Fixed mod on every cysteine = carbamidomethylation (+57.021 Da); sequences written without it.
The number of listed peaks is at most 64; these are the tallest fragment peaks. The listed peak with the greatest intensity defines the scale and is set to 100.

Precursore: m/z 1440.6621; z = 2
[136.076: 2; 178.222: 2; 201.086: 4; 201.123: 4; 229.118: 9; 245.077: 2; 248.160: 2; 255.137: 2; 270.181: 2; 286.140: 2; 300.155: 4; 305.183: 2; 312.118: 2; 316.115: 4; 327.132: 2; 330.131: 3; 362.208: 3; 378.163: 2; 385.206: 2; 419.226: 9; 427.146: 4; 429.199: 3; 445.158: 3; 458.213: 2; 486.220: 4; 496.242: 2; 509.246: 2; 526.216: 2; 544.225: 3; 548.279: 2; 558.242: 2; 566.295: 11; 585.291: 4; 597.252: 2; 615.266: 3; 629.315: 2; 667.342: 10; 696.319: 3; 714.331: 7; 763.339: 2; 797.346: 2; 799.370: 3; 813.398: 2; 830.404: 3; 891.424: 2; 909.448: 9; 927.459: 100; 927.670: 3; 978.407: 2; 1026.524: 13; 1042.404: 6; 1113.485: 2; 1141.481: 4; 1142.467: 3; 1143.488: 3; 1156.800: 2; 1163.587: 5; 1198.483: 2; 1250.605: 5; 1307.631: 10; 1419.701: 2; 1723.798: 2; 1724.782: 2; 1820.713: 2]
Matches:
1. VEAEDVGVYYCANLQELPYTFGGGTK - 99%
PTMs: only the fixed ones
Elemental formula: C129H190N30O43S
Monoisotopic mass: 2879.3324 Da
Mass error: -7.9 ppm
Backbone bonds with an ion: 12 of 25
Ions assigned: 136.076 (immonium Y), 201.086 (internal-EA), 201.123 (a2), 229.118 (b2), 245.077 (internal-ED), 248.160 (y2), 300.155 (b3), 305.183 (y3), 312.118 (internal-EAE-H2O), 316.115 (internal-AED), 327.132 (internal-YY), 330.131 (internal-EAE), 362.208 (y4), 419.226 (y5), 429.199 (b4), 445.158 (internal-EAED), 526.216 (b5-H2O), 544.225 (b5), 548.279 (y6-H2O), 566.295 (y6), 667.342 (y7), 830.404 (y8), 909.448 (y9-H2O), 927.459 (y9)

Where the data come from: The sample: organism: Homo sapiens; strain: HEK293T; material: cells; treatment: insulin; dose: 100 nM; time: 30 min; extract: anti-FLAG immunoprecipitation. The protease here was trypsin. Run on Orbitrap Fusion Lumos. These are deconvoluted peaks, so an ion of higher charge, the precursor included, can appear at its 1+ m/z.